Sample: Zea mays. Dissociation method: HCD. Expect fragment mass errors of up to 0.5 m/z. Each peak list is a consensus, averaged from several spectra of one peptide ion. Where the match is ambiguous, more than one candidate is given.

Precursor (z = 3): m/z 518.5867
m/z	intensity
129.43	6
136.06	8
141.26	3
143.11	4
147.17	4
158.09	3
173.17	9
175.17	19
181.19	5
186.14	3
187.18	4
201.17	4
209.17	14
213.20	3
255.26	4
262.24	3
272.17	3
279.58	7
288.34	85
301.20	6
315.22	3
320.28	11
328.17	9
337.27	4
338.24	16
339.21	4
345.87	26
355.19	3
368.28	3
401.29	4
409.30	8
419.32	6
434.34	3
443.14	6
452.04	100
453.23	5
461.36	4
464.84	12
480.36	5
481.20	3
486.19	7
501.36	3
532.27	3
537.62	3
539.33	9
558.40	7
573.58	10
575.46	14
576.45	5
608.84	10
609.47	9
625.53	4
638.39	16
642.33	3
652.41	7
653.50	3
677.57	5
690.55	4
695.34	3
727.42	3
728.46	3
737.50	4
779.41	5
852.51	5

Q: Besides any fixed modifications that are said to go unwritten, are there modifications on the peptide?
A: The answer is no.

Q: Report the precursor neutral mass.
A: Neutral mass = 3 × (m/z − 1.00728) = 1552.738 Da.

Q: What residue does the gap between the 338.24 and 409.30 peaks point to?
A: The distance between the peaks is 71.06, which fits the residue mass of alanine (A), 71.04.

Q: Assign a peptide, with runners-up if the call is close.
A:
1. SLHAAGDPDDPFRR 0.99

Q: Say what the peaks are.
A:
452.04  y7²⁺ or y12³⁺
288.34  y4²⁺
345.87  y5²⁺
175.17  y1
338.24  b3
575.46  y4
320.28  b3-H2O
573.58  y10²⁺
608.84  y11²⁺
173.17  a2
409.30  b4
558.40  y4-NH3
652.41  b7
480.36  b5
576.45  y4+i
677.57  y12²⁺
461.36  y3-NH3
201.17  b2
653.50  b7+i

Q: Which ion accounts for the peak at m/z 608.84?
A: The ion observed at m/z 608.84 is y11²⁺. It represents the last 11 residues (AAGDPDDPFRR), charge 2+.

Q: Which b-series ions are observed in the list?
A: b2, b3, b4, b5 and b7.

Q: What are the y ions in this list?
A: y1, y4, y5, y10, y11 and y12.